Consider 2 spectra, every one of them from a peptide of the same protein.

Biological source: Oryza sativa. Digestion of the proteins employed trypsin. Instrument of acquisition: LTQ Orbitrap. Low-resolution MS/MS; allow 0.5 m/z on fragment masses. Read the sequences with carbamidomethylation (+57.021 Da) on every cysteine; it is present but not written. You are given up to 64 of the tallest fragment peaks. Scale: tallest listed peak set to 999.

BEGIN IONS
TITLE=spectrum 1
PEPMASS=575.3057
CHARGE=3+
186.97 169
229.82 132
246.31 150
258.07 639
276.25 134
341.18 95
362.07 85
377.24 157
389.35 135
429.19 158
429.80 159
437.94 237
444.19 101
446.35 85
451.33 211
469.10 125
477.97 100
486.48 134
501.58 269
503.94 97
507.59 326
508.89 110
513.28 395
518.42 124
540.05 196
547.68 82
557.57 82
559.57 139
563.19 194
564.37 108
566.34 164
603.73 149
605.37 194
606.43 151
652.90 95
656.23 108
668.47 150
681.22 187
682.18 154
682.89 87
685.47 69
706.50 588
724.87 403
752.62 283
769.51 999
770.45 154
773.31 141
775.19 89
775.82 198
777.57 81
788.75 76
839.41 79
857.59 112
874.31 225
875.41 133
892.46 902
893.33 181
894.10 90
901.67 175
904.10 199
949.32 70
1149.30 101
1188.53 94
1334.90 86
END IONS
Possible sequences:
  SVPANAATFLAYEITR [99%]
Peak identities:
| m/z | ion |
|---|---|
| 769.51 | y14^2 |
| 258.07 | y2-18 |
| 724.87 | b14^2 |
| 513.28 | b11-18^2 |
| 775.82 | b15^2 |
| 540.05 | b6 |
| 681.22 | y5 |
| 186.97 | b2 |
| 668.47 | b13^2 |
| 603.73 | b12^2 |
| 389.35 | y3 |
| 276.25 | y2 |
| 469.10 | b5 |
| 518.42 | y4 |
| 341.18 | y5^2 |
| 1188.53 | b12-18 |
| 557.57 | y9^2 |
| 685.47 | y12^2 |

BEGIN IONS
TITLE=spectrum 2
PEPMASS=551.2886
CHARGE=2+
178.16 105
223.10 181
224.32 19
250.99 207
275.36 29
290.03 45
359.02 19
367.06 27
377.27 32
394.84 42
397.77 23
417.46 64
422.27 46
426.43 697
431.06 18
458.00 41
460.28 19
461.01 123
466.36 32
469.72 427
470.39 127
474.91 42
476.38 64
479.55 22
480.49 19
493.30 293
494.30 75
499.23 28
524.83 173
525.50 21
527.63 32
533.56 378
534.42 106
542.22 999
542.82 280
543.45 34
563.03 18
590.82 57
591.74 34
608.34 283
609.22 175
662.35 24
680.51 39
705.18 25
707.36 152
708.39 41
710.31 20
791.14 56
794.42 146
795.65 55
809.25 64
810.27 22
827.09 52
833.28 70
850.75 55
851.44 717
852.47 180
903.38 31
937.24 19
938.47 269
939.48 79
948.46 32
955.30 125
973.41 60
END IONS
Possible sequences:
  YSGSVDAFKK [99%]
Peak identities:
| m/z | ion |
|---|---|
| 542.22 | precursor-18^2 |
| 851.44 | y8 |
| 426.43 | y8^2 |
| 469.72 | y9^2 |
| 493.30 | y4 |
| 608.34 | y5 |
| 938.47 | y9 |
| 250.99 | b2 |
| 223.10 | a2 |
| 852.47 | y8 isotope |
| 707.36 | y6 |
| 794.42 | y7 |
| 955.30 | b9 |
| 939.48 | y9 isotope |
| 809.25 | b8-18 |
| 422.27 | y3 |
| 290.03 | b3-18 |
| 708.39 | y6 isotope |
| 377.27 | b4-18 |
| 367.06 | a4 |
| 662.35 | b7-18 |
| 397.77 | y7^2 |
| 810.27 | b8-18 isotope |

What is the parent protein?
Os10g0573800 protein (Os10g0573800, A3C7K0).

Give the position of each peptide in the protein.
YSGSVDAFKK (247-256), SVPANAATFLAYEITR (277-292).

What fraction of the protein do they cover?
26 of 296 residues, which is 9%.